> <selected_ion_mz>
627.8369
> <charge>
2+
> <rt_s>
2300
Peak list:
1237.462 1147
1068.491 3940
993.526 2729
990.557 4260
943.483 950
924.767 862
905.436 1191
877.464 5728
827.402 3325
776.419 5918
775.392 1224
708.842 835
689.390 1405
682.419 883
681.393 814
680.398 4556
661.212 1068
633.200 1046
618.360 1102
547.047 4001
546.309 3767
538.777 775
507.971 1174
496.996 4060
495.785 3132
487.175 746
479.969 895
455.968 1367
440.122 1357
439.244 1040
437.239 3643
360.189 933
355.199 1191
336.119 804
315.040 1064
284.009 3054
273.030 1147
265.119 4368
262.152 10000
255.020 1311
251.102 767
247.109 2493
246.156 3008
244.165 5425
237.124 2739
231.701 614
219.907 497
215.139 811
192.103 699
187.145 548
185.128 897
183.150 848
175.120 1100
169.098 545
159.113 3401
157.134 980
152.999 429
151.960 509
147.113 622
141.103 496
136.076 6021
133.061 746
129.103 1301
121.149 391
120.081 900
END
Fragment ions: y1 +R = 175.120, y2 +S = 262.152, y5 +LKD = 618.360, y6 +A = 689.390, y7 +S = 776.419, y8 +T = 877.464, y8^2 = 439.244, y9 +L = 990.557, y9^2 = 495.785, y10^2 +T = 546.309, b2 +YT = 265.119, b9 = 993.526, b2-H2O = 247.109, b3-H2O = 360.189, a2 = 237.124, internal AL-CO = 157.134, internal AL = 185.128, internal TL-CO = 187.145, internal TL = 215.139, imm Y = 136.076
Top candidate: YTLTSALKDSR
ID confidence: secure
Molecular formula: C54H91N15O19
Precursor error: -1.8 ppm
Matched intensity: 46%
Backbone bonds with an ion: 8 of 10

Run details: Derived from Homo sapiens. Peptides were fragmented with HCD.